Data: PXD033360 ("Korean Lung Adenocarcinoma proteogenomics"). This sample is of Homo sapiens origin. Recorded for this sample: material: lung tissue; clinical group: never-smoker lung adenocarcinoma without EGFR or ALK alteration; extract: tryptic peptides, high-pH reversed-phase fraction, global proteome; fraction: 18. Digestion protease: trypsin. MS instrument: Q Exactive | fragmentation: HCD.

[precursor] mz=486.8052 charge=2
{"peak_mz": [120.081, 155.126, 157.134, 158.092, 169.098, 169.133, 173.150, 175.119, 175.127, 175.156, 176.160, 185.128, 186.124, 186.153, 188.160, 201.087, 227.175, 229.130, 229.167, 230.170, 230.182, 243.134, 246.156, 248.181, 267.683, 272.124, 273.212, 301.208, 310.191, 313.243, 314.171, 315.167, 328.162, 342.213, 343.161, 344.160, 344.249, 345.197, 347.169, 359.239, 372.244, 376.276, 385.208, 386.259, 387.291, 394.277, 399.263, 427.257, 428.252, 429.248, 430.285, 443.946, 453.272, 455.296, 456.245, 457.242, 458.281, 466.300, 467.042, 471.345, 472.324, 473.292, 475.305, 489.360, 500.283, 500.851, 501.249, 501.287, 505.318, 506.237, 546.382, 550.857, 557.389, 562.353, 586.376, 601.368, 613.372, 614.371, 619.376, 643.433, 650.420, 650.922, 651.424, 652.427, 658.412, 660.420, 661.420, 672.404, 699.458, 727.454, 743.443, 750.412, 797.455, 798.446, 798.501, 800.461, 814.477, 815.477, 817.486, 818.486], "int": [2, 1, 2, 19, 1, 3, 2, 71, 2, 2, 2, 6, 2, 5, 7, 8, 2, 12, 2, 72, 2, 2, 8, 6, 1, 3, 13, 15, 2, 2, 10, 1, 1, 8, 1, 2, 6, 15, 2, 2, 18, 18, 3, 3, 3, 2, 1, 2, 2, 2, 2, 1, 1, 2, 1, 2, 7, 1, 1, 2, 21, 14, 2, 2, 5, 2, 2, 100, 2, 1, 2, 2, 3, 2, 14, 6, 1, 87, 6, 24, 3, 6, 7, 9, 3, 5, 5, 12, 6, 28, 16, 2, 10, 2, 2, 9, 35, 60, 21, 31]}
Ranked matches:
1) (+229.16)-AAEILAR, 0.75
2) (+229.16)-AAELLAR, 0.25
Leucine and isoleucine cannot be told apart here.
Precursor neutral mass: 971.596 Da
Annotated peaks (top candidate): LA-CO internal (157.134), y1-NH3 (158.092), y1 (175.119), LA internal (185.128), AE internal (201.087), IL internal (227.175), y2-NH3 (229.130), tag ion (230.170), EI internal (243.134), y2 (246.156), a1 (273.212), b1 (301.208), AEI internal (314.171), y3-NH3 (342.213), a2 (344.249), y3 (359.239), b2 (372.244), AEIL internal (427.257), y4-NH3 (455.296), y4 (472.324), a3 (473.292), b3 (501.287), a4 (586.376), y5 (601.368), b4 (614.371), y6 (672.404), a5 (699.458), b5 (727.454)